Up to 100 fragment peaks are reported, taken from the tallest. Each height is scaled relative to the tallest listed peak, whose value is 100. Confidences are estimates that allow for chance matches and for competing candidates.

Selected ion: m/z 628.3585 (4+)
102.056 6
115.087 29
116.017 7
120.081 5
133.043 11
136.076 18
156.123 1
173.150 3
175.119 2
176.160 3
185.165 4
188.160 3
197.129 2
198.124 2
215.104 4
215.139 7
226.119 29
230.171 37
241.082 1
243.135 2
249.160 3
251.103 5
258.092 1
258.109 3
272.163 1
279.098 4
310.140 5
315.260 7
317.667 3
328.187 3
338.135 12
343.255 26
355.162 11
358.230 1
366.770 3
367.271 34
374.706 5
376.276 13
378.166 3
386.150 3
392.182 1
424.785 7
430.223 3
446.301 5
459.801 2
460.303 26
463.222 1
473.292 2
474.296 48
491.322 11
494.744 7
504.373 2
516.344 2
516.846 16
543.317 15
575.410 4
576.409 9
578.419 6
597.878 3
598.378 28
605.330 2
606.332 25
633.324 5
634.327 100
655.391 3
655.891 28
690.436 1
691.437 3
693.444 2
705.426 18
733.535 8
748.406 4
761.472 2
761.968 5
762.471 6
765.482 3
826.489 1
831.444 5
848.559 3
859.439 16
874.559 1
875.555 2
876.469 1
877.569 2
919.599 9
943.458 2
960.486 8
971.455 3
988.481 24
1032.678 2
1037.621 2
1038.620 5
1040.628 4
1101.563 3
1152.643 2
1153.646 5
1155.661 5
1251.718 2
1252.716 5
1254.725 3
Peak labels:
y1: 376.276
y2: 733.535
y2²⁺: 367.271
y3: 848.559
y3²⁺: 424.785
y4: 919.599
y4²⁺: 460.303
y5: 1032.678
y5²⁺: 516.846
y6²⁺: 598.378
y7²⁺: 655.891
y8²⁺: 705.426
y9²⁺: 761.968
y10²⁺: 826.489
b1: 343.255
b2: 474.296
b3: 634.327
b5: 859.439
b6: 988.481
b7: 1101.563
b6-NH3: 971.455
a1: 315.260
a2: 446.301
a3: 606.332
a5: 831.444
a6: 960.486
internal-PQ-CO: 198.124
internal-VD: 215.104
internal-EI-CO: 215.139
internal-PQ: 226.119
internal-EI: 243.135
internal-DY-CO: 251.103
internal-C[Carbamidomethyl]P: 258.092
internal-QE: 258.109
internal-DY: 279.098
internal-IVD: 328.187
internal-PQE: 355.162
internal-VDY: 378.166
internal-C[Carbamidomethyl]PQ: 386.150
internal-DYI: 392.182
internal-DYIA: 463.222
internal-DK[TMT6plex]: 473.292
E immonium: 102.056
C(cam) immonium: 133.043
Y immonium: 136.076
tag ion: 230.171
y9²⁺ iso1: 762.471
Peptide call: [TMT6plex]-LMC[Carbamidomethyl]PQEIVDYIADK[TMT6plex]K[TMT6plex] [99%]
Modified residues: a TMT 6/10/11-plex tag on the N-terminus, carbamidomethylation on C3, a TMT 6/10/11-plex tag on K14 and a TMT 6/10/11-plex tag on K15
Calculated monoisotopic mass: 2509.3893 Da
Precursor mass error: +6.2 ppm
Cleavages seen: 13 of 14
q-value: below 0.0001
Protein match: Acyl carrier protein, mitochondrial (Ndufab1, Q9CR21)

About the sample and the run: Organism: Mus musculus. Sample details: material: skeletal muscle. Peptides were produced with trypsin as the protease. Data were collected on Q Exactive HF.